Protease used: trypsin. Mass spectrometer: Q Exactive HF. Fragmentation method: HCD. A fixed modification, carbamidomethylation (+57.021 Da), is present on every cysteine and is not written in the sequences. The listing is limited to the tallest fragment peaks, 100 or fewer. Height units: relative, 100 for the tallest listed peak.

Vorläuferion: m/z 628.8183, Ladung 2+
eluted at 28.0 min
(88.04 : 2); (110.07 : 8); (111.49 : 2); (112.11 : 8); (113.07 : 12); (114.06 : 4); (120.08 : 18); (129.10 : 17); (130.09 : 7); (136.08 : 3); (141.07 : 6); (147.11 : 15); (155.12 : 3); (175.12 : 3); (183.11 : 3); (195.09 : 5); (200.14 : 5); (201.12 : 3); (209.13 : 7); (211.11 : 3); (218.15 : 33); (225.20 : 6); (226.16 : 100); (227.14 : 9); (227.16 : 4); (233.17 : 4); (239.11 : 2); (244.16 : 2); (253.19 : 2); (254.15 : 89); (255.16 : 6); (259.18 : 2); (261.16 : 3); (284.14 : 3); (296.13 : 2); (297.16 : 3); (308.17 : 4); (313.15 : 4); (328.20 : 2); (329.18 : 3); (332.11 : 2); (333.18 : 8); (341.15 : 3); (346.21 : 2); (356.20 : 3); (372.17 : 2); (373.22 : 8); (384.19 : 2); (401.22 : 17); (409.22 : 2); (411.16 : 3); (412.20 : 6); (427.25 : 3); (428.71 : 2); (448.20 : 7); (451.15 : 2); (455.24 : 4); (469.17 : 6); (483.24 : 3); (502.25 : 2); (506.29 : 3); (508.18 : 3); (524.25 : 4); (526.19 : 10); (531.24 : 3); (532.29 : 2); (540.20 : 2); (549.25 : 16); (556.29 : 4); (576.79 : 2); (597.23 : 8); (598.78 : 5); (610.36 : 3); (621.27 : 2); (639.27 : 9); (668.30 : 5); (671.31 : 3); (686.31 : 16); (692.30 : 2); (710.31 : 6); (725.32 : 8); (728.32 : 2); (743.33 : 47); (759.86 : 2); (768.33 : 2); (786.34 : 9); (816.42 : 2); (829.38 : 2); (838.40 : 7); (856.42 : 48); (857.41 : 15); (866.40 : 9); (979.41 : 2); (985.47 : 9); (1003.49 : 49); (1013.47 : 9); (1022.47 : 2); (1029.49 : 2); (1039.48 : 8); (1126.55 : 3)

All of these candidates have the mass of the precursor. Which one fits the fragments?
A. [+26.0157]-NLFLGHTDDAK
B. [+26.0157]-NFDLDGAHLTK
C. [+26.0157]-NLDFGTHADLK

Choice A, [+26.0157]-NLFLGHTDDAK. In terms of matched b and y ions, the counts are 16 for A, 2 for B and 5 for C.

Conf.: 90%
Peak labels: {"immonium D": 88.04, "immonium H": 110.07, "a1": 113.07, "immonium F": 120.08, "y1-H2O": 129.10, "y1-NH3": 130.09, "b1": 141.07, "y1": 147.11, "int(GH)": 195.09, "y2-H2O": 200.14, "y2-NH3": 201.12, "y2": 218.15, "a2": 226.16, "int(LF-CO)": 233.17, "int(HT)": 239.11, "b2": 254.15, "int(LF)": 261.16, "int(GHT)": 296.13, "int(LGH)": 308.17, "int(TDD)": 332.11, "y3": 333.18, "y7²⁺": 372.17, "a3": 373.22, "b3-NH3": 384.19, "b3": 401.22, "int(LGHT)": 409.22, "int(GHTD)": 411.16, "y8²⁺": 428.71, "y4": 448.20, "int(FLGH)": 455.24, "int(HTDD)": 469.17, "y9²⁺": 502.25, "y5-H2O": 531.24, "y5": 549.25, "y6-H2O": 668.30, "y6": 686.31, "y7-H2O": 725.32, "y7": 743.33, "y8-H2O": 838.40, "y8": 856.42, "y9-H2O": 985.47, "y9": 1003.49, "b9-NH3": 1022.47, "b9": 1039.48}